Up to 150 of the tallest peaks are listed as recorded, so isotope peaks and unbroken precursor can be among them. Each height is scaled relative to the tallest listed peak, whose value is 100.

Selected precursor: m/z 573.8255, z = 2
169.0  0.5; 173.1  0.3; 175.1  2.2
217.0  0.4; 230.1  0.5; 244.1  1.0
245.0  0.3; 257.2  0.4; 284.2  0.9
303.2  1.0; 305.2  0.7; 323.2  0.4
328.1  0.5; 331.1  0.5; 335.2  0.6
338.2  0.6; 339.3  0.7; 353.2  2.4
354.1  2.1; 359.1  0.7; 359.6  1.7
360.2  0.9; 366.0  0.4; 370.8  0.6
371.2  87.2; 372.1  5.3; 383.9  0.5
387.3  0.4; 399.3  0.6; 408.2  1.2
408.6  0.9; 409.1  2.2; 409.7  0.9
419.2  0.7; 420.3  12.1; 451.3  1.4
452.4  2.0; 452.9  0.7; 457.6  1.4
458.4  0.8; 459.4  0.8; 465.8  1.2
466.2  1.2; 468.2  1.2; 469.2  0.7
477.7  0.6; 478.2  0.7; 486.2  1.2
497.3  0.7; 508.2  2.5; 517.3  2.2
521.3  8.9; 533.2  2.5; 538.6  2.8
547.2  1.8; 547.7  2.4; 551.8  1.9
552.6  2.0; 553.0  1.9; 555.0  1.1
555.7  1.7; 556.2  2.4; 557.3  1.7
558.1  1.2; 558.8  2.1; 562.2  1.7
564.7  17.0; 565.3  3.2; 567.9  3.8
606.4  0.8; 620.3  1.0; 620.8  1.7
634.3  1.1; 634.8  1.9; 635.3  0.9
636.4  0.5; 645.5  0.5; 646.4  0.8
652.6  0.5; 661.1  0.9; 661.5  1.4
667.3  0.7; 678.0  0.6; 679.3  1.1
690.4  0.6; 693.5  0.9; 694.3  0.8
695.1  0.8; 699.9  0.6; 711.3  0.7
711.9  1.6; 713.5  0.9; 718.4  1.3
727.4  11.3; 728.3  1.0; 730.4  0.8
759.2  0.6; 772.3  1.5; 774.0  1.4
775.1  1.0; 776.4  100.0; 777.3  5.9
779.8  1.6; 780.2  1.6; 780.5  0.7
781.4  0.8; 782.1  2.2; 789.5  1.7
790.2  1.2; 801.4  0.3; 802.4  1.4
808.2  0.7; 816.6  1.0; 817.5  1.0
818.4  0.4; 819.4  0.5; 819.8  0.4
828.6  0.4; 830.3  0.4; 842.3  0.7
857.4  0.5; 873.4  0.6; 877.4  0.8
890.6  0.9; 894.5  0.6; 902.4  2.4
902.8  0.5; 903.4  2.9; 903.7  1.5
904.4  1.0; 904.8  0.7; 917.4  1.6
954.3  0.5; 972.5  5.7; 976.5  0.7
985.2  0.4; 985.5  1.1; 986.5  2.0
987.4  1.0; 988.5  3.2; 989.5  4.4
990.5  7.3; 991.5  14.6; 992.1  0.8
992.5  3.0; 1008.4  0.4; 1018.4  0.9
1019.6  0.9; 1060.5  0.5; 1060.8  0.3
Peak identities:
175.1 → y1+
353.2 → y3-H2O+
371.2 → y3+
372.1 → y3+ iso1
420.3 → b1+
533.2 → b2+
564.7 → prec-H2O++
727.4 → y6+
728.3 → y6+ iso1
776.4 → b4+
777.3 → b4+ iso1
972.5 → b6+
First choice: [TMTpro]-DLQDPVR [secure]
Formula: C43[13C]7H84N12[15N]2O16; Calculated mass: 1145.6365 Da; Bond coverage: 4 of 6; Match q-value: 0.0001

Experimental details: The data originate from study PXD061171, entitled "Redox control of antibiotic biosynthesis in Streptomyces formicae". The sample was taken from Streptomyces formicae. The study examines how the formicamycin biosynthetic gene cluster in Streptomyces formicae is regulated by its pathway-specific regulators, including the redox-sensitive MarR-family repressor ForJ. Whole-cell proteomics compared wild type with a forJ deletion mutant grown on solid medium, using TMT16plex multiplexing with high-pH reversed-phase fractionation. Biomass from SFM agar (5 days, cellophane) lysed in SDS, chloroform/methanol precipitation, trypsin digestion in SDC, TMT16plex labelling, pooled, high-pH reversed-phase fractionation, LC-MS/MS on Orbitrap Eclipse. Sample conditions: material: whole-cell biomass; medium: SFM agar; time: 5 days growth. Digestion: trypsin. The spectra come from Orbitrap Eclipse, and fragmentation was by CID. Low-resolution MS/MS; allow 0.5 m/z on fragment masses.